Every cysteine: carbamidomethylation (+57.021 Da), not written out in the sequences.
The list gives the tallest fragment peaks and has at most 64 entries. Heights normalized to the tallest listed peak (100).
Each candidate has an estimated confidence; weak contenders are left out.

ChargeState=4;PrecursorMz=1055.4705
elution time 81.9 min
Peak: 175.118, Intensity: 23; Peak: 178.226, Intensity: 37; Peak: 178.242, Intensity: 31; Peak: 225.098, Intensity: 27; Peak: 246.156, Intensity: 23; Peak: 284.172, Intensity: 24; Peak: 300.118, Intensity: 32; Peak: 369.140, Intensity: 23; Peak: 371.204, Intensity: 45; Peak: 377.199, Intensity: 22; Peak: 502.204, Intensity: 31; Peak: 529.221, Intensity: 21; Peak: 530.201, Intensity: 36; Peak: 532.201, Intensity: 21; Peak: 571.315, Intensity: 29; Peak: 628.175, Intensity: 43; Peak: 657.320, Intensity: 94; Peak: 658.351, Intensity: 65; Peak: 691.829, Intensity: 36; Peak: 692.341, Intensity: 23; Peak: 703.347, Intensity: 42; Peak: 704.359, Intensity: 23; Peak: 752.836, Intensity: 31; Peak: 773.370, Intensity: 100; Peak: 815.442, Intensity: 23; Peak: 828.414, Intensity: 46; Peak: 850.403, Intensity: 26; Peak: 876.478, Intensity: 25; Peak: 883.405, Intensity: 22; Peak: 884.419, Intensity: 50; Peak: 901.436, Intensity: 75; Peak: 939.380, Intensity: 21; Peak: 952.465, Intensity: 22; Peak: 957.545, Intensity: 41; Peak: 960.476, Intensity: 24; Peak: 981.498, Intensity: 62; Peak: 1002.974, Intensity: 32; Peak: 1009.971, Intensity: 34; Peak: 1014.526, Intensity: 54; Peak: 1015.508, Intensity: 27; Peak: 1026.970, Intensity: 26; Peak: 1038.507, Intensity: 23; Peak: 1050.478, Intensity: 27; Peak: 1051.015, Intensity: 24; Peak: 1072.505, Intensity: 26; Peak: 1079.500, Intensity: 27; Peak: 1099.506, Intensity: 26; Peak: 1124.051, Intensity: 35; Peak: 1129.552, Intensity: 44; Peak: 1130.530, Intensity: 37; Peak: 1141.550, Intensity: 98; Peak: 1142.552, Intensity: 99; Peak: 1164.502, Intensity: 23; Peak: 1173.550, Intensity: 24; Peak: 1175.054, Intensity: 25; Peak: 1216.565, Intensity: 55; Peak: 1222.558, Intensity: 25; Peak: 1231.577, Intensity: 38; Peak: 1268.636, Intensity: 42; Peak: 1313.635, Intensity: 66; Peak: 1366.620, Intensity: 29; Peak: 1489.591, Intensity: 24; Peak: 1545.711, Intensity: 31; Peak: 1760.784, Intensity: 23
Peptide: QS(+79.97)PDHPTLGASVLHITENGPTEVDYS(+79.97)PSDIQDSSLSHK
Certainty: 0.55
Alternatives: QSPDHPTLGASVLHIT(+79.97)ENGPTEVDYS(+79.97)PSDIQDSSLSHK (0.10); QSPDHPTLGAS(+79.97)VLHITENGPTEVDYS(+79.97)PSDIQDSSLSHK (0.05); QSPDHPT(+79.97)LGASVLHITENGPTEVDYS(+79.97)PSDIQDSSLSHK (0.05)
These differ only in where the modification sits.
Precursor neutral mass: 4217.853 Da
Fragment matches, assuming the first: 284.172: y2; 300.118: internal PSD; 371.204: y3; 571.315: y5; 628.175: b5-NH3; 657.320: y12++; 658.351: y6; 691.829: y13-H3PO4++; 773.370: y7; 884.419: y8-NH3; 901.436: y8; 1014.526: y9; 1072.505: y20-H3PO4++; 1129.552: y10; 1216.565: y11; 1222.558: b23-NH3++; 1313.635: y12; 1366.620: b13-NH3; 1545.711: y14-H3PO4

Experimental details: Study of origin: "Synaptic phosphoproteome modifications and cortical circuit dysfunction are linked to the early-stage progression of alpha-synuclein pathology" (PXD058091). Origin (species): Mus musculus. Sample details: strain: C57; material: sensorimotor cortex homogenate; treatment: monomeric alpha-synuclein (control); time: 3 months post-injection; extract: phosphopeptide enrichment (PolyMAC). Digestion enzyme: trypsin. The fragmentation method was HCD, and the measurements were made on Orbitrap Fusion Lumos.